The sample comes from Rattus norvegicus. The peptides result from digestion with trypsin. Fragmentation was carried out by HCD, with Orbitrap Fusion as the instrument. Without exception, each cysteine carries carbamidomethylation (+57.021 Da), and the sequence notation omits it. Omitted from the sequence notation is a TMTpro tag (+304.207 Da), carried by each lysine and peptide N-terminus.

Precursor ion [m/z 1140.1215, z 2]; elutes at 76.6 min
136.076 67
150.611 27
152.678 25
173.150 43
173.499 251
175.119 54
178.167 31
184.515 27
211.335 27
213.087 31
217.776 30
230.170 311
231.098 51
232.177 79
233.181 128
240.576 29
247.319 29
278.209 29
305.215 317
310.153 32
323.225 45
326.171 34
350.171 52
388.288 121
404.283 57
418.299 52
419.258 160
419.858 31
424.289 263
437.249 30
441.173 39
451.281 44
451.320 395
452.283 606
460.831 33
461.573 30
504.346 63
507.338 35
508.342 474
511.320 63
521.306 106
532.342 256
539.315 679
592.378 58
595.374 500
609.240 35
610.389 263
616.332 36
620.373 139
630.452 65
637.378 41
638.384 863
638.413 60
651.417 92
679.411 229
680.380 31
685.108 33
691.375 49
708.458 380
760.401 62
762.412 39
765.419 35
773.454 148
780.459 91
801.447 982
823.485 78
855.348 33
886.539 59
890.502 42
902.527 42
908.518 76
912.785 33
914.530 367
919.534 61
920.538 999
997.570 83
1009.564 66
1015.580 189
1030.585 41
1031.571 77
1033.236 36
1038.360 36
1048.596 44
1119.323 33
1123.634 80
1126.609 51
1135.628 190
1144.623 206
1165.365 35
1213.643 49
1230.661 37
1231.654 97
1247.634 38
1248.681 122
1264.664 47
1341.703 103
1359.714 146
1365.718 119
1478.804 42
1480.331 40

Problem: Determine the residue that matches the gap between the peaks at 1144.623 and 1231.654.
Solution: gap=87.031; residue=serine (S); residue mass=87.032

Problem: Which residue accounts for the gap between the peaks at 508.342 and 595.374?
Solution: Taking the difference yields 87.032, in agreement with serine (S), residue mass 87.032.

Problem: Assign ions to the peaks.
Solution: y1 +K at 451.32 | y2 +G at 508.34 | y3 +S at 595.37 | y4 +L at 708.46 | y5 +D at 823.49 | y6 +P at 920.54 | y7 +Q at 1048.60 | y8 +S at 1135.63 | y9 +E at 1264.66 | y10 +T at 1365.72 | y11 +I at 1478.80 | b1 +F at 452.28 | b2 +S at 539.32 | b3 +V at 638.38 | b4 +Y at 801.45 | b5 +I at 914.53 | b6 +T at 1015.58 | b7 +E at 1144.62 | b8 +S at 1231.65 | b9 +Q at 1359.71 | y6-H2O at 902.53 | y7-H2O at 1030.59 | y7-NH3 at 1031.57 | y9-NH3 at 1247.63 | b2-H2O at 521.31 | b3-H2O at 620.37 | b6-H2O at 997.57 | b7-H2O at 1126.61 | b8-H2O at 1213.64 | b9-H2O at 1341.70 | a1 at 424.29 | a2 at 511.32 | a3 at 610.39 | a4 at 773.45 | a5 at 886.54 | PD internal at 213.09 | TE internal at 231.10 | PDL internal at 326.17 | SVY internal at 350.17 | Imm-Y at 136.08 | cleaved tag at 305.22

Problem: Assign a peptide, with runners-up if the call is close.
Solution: FSVYITESQPDLSGK (confident)

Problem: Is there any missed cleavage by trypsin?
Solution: The peptide contains none.

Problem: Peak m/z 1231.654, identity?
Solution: Peak at m/z 1231.654, assigned b8: the first 8 residues (FSVYITES), charge 1+.

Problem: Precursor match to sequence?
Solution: We calculate m/z 1140.1244, so the error is -2.5 ppm.

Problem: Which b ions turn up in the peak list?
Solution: b1, b2, b3, b4, b5, b6, b7, b8 and b9.